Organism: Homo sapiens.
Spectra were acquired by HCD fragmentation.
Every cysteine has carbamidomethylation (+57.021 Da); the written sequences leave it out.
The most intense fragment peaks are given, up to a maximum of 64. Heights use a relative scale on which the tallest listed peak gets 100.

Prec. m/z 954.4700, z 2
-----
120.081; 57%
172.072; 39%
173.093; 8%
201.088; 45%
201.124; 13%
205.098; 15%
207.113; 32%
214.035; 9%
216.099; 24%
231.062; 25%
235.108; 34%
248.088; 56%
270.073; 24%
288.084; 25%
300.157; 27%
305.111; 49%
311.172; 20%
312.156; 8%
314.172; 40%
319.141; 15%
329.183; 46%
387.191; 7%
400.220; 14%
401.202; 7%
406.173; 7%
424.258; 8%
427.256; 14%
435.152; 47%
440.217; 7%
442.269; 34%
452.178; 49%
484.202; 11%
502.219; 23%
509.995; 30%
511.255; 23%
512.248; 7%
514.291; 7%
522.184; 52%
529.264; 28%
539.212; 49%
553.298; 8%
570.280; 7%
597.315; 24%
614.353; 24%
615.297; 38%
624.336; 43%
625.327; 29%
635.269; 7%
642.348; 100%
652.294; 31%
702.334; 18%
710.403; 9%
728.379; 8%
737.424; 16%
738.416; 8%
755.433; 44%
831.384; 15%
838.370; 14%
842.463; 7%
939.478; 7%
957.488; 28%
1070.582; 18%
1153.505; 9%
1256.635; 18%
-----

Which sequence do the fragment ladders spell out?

The precursor sits at m/z 954.4700 with charge 2+, so the neutral mass is 1906.925 Da.

y ladder, starting at 19.018 for water plus a proton, read from the C-terminus:
y2 248.088: +229.070 = a gap (could be D + N, in either order)
y3 305.111: +57.023 = G
y4 452.178: +147.067 = F
y5 539.212: +87.034 = S
y6 652.294: +113.082 = L/I
y? 1153.505: +501.211 = a stretch that the mass alone does not identify
Gap from the last y ion to MH+: 754.43 = a stretch that the mass alone does not identify

From a start of one proton (1.007), the b ions read from the N-terminal end:
b2 201.088: +200.081 = a gap (could be A + E, in either order)
b3 314.172: +113.084 = L/I
b4 401.202: +87.030 = S
b5 529.264: +128.062 = Q
b6 642.348: +113.084 = L/I
b7 755.433: +113.085 = L/I
b8 842.463: +87.030 = S
b9 957.488: +115.025 = D
b10 1070.582: +113.094 = L/I
b12 1256.635: +186.053 = a gap (could be A + D, or E + G, in either order)

Sequence with mass gaps: <gap 200.081>LSQLLSDL<gap 186.053>LSFG<gap 229.070>. L is written for L/I.

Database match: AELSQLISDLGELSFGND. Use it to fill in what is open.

200.081 = AE (calculated 200.080)
186.053 = GE (calculated 186.064)
229.070 = ND (calculated 229.070)
Whole peptide: calculated 1906.916 Da, measured 1906.925.

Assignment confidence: very high, 99%
Interpreted peaks: 120.08 = Imm-F | 172.07 = internal GN | 173.09 = a2 | 201.09 = b2 | 201.12 = internal LS | 205.10 = internal FG | 207.11 = internal SF-CO | 216.10 = internal SQ | 231.06 = y2-NH3 | 235.11 = internal SF | 248.09 = y2 | 288.08 = y3-NH3 | 300.16 = internal LGE | 305.11 = y3 | 311.17 = internal LSQ-H2O | 314.17 = b3 | 319.14 = internal FGN | 329.18 = internal LSQ | 387.19 = internal GELS | 401.20 = b4 | 406.17 = internal SFGN | 435.15 = y4-NH3 | 442.27 = internal LSQL | 452.18 = y4 | 511.26 = b5-H2O | 522.18 = y5-NH3 | 529.26 = b5 | 539.21 = y5 | 614.35 = a6 | 624.34 = b6-H2O | 625.33 = b6-NH3 | 635.27 = y6-NH3 | 642.35 = b6 | 652.29 = y6 | 737.42 = b7-H2O | 755.43 = b7 | 842.46 = b8 | 939.48 = b9-H2O | 957.49 = b9 | 1070.58 = b10 | 1153.51 = y11 | 1256.64 = b12